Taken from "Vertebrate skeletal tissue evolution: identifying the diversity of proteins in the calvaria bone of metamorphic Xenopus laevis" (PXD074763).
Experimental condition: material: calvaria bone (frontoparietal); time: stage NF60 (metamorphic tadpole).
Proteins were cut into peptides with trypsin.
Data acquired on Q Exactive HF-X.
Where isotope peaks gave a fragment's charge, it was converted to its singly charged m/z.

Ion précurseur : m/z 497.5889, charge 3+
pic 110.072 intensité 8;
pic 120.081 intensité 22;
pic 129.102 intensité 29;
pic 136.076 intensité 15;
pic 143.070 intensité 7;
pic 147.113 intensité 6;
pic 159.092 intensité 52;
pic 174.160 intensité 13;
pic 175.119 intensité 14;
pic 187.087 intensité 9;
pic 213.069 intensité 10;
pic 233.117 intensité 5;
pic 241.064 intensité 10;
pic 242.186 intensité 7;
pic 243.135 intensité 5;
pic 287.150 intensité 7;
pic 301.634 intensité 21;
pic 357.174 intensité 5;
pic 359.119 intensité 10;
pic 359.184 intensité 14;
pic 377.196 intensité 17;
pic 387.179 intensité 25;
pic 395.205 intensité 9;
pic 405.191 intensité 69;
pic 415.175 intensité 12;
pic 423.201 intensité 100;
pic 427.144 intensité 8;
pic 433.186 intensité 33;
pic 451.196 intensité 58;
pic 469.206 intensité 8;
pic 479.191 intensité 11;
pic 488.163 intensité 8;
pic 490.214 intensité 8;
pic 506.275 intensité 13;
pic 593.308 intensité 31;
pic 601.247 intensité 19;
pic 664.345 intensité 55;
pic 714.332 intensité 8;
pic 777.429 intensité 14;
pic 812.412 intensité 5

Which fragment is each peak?
175.119 [y1], 506.275 [y4], 593.308 [y5], 664.345 [y6], 777.429 [y7], 243.135 [b2], 601.247 [b5], 714.332 [b6], 359.119 [internal DDQ], 488.163 [internal EDDQ]

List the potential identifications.
IEDDQILASSMLR
ID confidence: 99%

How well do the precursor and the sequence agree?
The mass error is +0.2 ppm, as the calculated m/z is 497.5888.

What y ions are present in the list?
y1, y4, y5, y6 and y7.